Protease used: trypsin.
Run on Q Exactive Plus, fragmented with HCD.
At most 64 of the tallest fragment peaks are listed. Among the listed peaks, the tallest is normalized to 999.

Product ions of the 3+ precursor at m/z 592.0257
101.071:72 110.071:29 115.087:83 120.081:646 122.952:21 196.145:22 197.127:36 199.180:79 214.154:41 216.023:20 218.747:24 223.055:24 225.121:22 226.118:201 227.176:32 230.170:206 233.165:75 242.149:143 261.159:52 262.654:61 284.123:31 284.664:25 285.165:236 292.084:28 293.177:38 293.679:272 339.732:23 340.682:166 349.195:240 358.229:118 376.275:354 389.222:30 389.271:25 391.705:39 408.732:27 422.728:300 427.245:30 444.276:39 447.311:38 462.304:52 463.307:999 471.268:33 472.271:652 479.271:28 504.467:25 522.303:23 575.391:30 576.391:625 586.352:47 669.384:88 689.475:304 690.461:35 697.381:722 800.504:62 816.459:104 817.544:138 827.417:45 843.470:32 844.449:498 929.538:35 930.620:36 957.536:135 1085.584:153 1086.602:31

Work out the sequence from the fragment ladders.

Precursor record: m/z 592.0257 | charge 3+ | neutral mass 1773.055 Da.

y series, C-terminal residue first, counted from water plus a proton (19.018):
y1 376.275: +357.257 = K(+229.16)
y2 463.307: +87.032 = S
y3 576.391: +113.084 = L/I
y4 689.475: +113.084 = L/I
y6 930.620: +241.145 = a gap that could be L/I + Q
From the end of the y ladder to the whole peptide (MH+): 843.44 = a gap that this step does not resolve

b series (read from the N-terminus; start 1.007, a proton):
b1 358.229: +357.222 = Q with the terminal +229.16
b2 472.271: +114.042 = N
b4 697.381: +225.110 = a gap that could be P + Q
b5 844.449: +147.068 = F
b6 957.536: +113.087 = L/I
b7 1085.584: +128.048 = Q

Result: (+229.16)-QN{225.110}FLQLLSK(+229.16), incomplete where a mass is shown. L is written for L/I.

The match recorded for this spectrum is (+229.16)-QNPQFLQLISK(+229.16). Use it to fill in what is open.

225.110 = PQ (calculated 225.111)
The whole peptide comes to 1773.055 Da, against 1773.055 measured.

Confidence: 99%
Labelled peaks: y1 +K(+229.16) = 376.275; y2 +S = 463.307; y3 +I = 576.391; y4 +L = 689.475; y6 +LQ = 930.620; b1 +(+229.16)-Q = 358.229; b2 +N = 472.271; b4 +PQ = 697.381; b5 +F = 844.449; b6 +L = 957.536; b7 +Q = 1085.584; y5-NH3 = 800.504; b5-NH3 = 827.417; a2 = 444.276; a4 = 669.384; a5 = 816.459; a6 = 929.538; precursor-NH3+++ = 586.352; LI-CO internal = 199.180; LQ-CO internal = 214.154; PQ internal = 226.118; LI internal = 227.176; FL-CO internal = 233.165; LQ internal = 242.149; FL internal = 261.159; imm. Q = 101.071; imm. F = 120.081; cleaved tag = 230.170